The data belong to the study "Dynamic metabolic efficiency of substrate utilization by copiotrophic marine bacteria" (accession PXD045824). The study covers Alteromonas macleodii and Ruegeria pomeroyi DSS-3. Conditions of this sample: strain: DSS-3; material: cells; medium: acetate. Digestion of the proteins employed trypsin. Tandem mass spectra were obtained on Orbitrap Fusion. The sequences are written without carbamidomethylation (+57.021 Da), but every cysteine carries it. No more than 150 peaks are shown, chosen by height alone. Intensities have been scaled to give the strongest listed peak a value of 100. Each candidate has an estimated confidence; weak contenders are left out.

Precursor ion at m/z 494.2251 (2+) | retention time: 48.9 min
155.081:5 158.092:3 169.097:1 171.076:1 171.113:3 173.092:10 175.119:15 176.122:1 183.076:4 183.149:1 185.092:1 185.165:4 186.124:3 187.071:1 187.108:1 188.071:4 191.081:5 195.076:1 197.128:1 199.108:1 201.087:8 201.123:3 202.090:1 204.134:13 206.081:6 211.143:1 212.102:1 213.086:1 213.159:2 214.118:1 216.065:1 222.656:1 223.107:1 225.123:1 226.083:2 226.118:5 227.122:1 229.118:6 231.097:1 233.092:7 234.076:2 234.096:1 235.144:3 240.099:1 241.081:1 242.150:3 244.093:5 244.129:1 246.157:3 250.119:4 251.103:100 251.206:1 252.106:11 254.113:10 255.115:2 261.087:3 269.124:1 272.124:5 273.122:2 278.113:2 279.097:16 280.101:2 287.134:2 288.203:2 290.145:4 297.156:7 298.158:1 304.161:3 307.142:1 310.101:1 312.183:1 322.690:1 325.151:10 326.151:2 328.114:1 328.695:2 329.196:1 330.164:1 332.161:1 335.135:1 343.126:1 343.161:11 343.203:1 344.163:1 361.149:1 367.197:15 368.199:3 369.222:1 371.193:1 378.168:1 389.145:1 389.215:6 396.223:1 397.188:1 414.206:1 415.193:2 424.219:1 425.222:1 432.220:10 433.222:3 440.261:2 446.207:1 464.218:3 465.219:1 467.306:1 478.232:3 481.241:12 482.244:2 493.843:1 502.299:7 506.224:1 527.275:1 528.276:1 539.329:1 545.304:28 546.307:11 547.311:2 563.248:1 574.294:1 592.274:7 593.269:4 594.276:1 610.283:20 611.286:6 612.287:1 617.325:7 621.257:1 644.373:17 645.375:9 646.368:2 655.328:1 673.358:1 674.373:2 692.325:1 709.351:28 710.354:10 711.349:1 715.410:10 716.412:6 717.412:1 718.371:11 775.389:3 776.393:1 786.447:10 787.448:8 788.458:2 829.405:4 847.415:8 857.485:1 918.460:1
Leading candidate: DYVENYGK
P(correct): 0.99
Formula: C44H62N10O16
Calculated mass: 986.4345 Da
Error: +1.1 ppm
Species: Ruegeria pomeroyi
Order not fixed by the main ion series: D1-Y2, G7-K8
Fragment ions: 204.134 is y2, 367.197 is y3, 481.241 is y4, 610.283 is y5, 709.351 is y6, 279.097 is b2, 378.168 is b3, 621.257 is b5, 186.124 is y2-H2O, 187.108 is y2-NH3, 464.218 is y4-NH3, 592.274 is y5-H2O, 692.325 is y6-NH3, 261.087 is b2-H2O, 251.103 is a2, 335.135 is internal-NYG, 506.224 is internal-YVEN, 252.106 is a2+i, 280.101 is b2+i, 368.199 is y3+i, 465.219 is y4-NH3+i, 482.244 is y4+i, 611.286 is y5+i, 612.287 is y5+2i, 710.354 is y6+i
Looks chimeric with: EAAAVLQER (2+), giving 175.119 is y1, 201.087 is b2, 272.124 is b3, 304.161 is y2, 343.161 is b4, 432.220 is y3, 545.304 is y4, 644.373 is y5, 715.410 is y6, 786.447 is y7, 857.485 is y8